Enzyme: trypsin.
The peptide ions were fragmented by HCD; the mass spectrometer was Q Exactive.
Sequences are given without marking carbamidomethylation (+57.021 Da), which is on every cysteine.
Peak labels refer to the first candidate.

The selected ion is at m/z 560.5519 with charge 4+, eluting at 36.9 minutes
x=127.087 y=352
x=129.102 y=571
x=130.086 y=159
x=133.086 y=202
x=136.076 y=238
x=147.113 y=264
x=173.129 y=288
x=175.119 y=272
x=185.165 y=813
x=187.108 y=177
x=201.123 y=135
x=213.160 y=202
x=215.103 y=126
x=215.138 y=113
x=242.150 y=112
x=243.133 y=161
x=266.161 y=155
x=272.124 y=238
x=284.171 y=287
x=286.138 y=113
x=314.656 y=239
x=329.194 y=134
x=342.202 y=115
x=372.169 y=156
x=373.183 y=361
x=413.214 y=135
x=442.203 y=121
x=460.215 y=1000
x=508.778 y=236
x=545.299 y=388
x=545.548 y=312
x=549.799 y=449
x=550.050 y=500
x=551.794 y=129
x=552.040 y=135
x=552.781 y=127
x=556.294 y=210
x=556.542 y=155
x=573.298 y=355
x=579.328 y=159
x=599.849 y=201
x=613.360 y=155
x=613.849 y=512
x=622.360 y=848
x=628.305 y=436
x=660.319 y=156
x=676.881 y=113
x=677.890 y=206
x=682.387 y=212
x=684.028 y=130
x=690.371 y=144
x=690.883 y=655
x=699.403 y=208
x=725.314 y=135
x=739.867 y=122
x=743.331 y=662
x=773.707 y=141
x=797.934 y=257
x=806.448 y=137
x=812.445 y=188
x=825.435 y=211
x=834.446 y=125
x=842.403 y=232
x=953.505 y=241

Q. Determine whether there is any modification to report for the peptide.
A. The answer is yes: carbamylation on K12.

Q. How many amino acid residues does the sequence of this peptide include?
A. Its length is 19 residues.

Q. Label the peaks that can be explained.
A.
| m/z | ion |
|---|---|
| 147.113 | y1+ |
| 284.171 | y2+ |
| 413.214 | y3+ |
| 628.305 | y5+ |
| 314.656 | y5++ |
| 743.331 | y6+ |
| 372.169 | y6++ |
| 842.403 | y7+ |
| 690.371 | y11++ |
| 556.294 | y14+++ |
| 373.183 | b3+ |
| 460.215 | b4+ |
| 573.298 | b5+ |
| 508.778 | b9++ |
| 613.849 | b11++ |
| 699.403 | b12++ |
| 806.448 | b14++ |
| 129.102 | y1-H2O+ |
| 130.086 | y1-NH3+ |
| 266.161 | y2-H2O+ |
| 725.314 | y6-H2O+ |
| 825.435 | y14-NH3++ |
| 442.203 | b4-H2O+ |
| 690.883 | b12-NH3++ |
| 797.934 | b14-NH3++ |
| 173.129 | SL-CO internal |
| 187.108 | VD-CO internal |
| 201.123 | SL internal |
| 215.103 | VD internal |

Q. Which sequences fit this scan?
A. RTDSLSSLRPIK[Carbamyl]VDSQEHK, fairly confident